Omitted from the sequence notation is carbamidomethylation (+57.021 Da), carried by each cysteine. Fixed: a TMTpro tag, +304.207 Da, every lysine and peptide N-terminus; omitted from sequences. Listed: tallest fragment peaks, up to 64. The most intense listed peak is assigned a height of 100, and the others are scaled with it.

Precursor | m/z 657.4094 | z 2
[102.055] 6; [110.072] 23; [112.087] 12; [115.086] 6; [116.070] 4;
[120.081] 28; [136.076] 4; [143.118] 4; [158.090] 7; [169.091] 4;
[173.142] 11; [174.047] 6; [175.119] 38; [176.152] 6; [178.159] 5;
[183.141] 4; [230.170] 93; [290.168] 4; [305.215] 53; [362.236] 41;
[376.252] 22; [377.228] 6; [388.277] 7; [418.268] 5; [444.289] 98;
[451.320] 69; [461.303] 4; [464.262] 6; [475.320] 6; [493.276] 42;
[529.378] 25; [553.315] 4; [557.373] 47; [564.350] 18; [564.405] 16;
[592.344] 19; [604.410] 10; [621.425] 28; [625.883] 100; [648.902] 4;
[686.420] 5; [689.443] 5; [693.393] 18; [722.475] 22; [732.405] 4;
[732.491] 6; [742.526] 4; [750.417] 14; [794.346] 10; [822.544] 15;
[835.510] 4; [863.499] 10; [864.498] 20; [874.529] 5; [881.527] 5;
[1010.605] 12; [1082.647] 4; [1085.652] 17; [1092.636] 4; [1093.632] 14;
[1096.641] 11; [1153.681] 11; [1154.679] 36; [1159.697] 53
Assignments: 451.32 (y1), 564.41 (y2), 621.43 (y3), 722.48 (y4), 362.24 (b1), 493.28 (b2), 592.34 (b3), 693.39 (b4), 750.42 (b5), 863.50 (b6), 732.41 (b5-H2O), 564.35 (a3), 648.90 (prec-NH3²⁺), 305.22 (whole tag)
Candidate: GMVTGLK (0.99)
Modified residues: only the fixed ones | Protein: FGGY carbohydrate kinase domain-containing protein (FGGY, Q96C11) | Position in protein: 406-412 | Precursor neutral mass: 1312.804 Da | Order taken from the database: none

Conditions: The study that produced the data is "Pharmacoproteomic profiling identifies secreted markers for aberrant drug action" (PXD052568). The material is from Homo sapiens. The study profiled the effects of 46 drugs and 8 tool compounds with different levels of liver-injury concern on the secretome of HepaRG hepatocyte-like cells, using TMT-based proteomics. Intracellular thermal proteome profiling was used to link dysregulated mechanisms to extracellular markers. Recorded for this sample: strain: HepaRG. Digestion protease: trypsin.